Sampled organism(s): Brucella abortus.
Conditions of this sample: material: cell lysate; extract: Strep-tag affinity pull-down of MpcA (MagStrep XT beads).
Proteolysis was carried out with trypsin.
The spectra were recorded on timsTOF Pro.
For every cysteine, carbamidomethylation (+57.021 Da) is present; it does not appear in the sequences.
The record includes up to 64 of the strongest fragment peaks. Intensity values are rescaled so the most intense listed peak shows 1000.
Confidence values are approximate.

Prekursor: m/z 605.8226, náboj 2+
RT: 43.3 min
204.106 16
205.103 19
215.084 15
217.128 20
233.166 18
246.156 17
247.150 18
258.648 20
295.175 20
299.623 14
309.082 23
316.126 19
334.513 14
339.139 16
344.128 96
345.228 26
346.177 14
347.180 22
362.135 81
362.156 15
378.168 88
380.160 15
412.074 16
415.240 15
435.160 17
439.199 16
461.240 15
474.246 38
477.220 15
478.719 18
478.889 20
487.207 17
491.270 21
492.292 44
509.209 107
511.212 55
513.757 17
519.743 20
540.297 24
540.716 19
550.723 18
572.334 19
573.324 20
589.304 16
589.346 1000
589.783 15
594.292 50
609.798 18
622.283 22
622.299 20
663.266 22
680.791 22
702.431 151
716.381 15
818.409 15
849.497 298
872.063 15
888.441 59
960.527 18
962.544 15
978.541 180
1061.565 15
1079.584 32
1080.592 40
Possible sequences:
- MTEFLPFVAR	0.99
PTMs: none
Calculated monoisotopic mass: 1209.6216 Da
Intensity explained: 73%
Bonds covered: 8 of 9
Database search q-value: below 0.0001
Protein match: Glycine dehydrogenase (decarboxylating) (gcvP, P62920)
Residues: 1-10
Species: Brucella abortus
Labelled peaks: 205.103 = a2, 215.084 = b2-H2O, 246.156 = y2, 295.175 = y5++, 344.128 = b3-H2O, 345.228 = y3, 362.135 = b3, 378.168 = int(TEF), 492.292 = y4, 509.209 = b4, 540.297 = y9++, 589.346 = y5, 594.292 = a5, 622.283 = b5, 702.431 = y6, 849.497 = y7, 960.527 = y8-H2O, 978.541 = y8, 1061.565 = y9-H2O, 1079.584 = y9, 1080.592 = y9 iso1